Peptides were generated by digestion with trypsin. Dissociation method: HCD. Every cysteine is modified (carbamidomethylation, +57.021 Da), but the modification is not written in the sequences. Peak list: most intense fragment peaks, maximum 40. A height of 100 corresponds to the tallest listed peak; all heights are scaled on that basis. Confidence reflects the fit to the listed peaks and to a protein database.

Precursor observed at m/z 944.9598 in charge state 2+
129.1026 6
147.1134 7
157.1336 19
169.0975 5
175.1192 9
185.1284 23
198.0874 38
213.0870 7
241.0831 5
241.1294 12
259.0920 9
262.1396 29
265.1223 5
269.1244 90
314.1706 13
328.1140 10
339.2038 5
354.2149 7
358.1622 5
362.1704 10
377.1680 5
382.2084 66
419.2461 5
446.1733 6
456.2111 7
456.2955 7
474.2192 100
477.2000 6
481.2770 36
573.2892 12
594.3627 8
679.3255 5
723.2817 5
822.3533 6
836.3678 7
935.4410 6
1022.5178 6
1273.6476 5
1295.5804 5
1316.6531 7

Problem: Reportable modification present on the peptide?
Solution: Reportable modification: yes; carbamylation on the N-terminus.

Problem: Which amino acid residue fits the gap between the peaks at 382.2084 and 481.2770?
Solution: With a residue mass of 99.0684, valine (V) matches the gap of 99.0686.

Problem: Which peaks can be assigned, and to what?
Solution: 147.1134 -> y1 | 262.1396 -> y2 | 377.1680 -> y3 | 474.2192 -> y4 | 573.2892 -> y5 | 198.0874 -> b2 | 269.1244 -> b3 | 382.2084 -> b4 | 481.2770 -> b5 | 594.3627 -> b6 | 129.1026 -> y1-H2O | 456.2111 -> y4-H2O | 241.1294 -> a3 | 354.2149 -> a4 | 157.1336 -> int. AI-CO | 185.1284 -> int. AI | 213.0870 -> int. PD | 328.1140 -> int. PDD | 446.1733 -> int. IDCG

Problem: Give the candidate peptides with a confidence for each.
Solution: {"[Carbamyl]-PGAIVIDCGINYVPDDK": "99%"}

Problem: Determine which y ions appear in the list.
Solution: y1, y2, y3, y4 and y5.

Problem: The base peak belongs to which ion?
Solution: The ion y4 accounts for m/z 474.2192: the last 4 residues (PDDK), charge 1+.

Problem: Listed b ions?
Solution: b2, b3, b4, b5 and b6.

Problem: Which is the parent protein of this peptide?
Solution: C-1-tetrahydrofolate synthase, cytoplasmic (MTHFD1, P11586), residues 229 to 245.